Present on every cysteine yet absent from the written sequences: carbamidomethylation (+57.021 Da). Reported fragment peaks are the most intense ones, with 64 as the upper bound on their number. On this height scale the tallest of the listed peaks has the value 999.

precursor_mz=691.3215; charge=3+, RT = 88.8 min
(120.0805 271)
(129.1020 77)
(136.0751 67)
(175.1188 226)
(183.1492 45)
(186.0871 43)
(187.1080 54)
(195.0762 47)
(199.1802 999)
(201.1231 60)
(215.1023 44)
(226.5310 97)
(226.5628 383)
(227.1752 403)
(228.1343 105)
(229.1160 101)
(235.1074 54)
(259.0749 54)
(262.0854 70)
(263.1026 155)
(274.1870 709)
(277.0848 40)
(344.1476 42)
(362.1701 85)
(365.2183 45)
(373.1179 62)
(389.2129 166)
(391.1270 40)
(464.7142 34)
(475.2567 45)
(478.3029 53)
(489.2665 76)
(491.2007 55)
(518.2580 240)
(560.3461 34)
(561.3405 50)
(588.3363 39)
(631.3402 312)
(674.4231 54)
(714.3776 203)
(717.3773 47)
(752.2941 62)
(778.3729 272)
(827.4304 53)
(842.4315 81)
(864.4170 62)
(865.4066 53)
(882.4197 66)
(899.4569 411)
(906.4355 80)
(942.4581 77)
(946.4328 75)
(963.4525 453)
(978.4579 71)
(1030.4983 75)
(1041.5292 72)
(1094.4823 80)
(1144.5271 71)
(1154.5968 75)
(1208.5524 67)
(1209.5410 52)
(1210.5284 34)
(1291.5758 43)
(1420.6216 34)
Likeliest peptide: LIFDVEM[Oxidation]NMGQM[Oxidation]LEDVR [very strong]
Modified residues: oxidation on M7 and oxidation on M12
Formula: C87H142N22O30S3
Calculated mass: 2070.9424 Da
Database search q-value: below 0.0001
Precursor neutral mass: 2070.943 Da
Order not fixed by the main ion series: F3-D4
Explained peaks:
120.0805 immonium F
175.1188 y1
186.0871 int GQ
187.1080 int DV-CO
199.1802 a2
201.1231 int VE-CO
215.1023 int DV
227.1752 b2
229.1160 int VE
235.1074 int FD-CO
259.0749 int EM[Oxidation]-H2O
262.0854 int M[Oxidation]N
263.1026 int FD
274.1870 y2
277.0848 int EM[Oxidation]
344.1476 int DVE
362.1701 int FDV
373.1179 int EM[Oxidation]N-H2O
389.2129 y3
391.1270 int EM[Oxidation]N
475.2567 int IFDV
489.2665 b4
518.2580 y4
560.3461 a5
588.3363 b5
631.3402 y5
714.3776 y6-CH4SO
717.3773 b6
778.3729 y6
842.4315 y7-CH4SO
864.4170 b7
899.4569 y8-CH4SO
906.4355 y7
946.4328 y8-NH3
963.4525 y8
978.4579 b8
1030.4983 y9-CH4SO
1094.4823 y9
1208.5524 y10
1291.5758 y11-CH4SO
1420.6216 y12-CH4SO

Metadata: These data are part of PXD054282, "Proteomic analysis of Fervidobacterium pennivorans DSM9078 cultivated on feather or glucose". Derived from Fervidobacterium pennivorans DSM 9078. The peptides result from digestion with trypsin. Mass spectrometer: Orbitrap Exploris 480.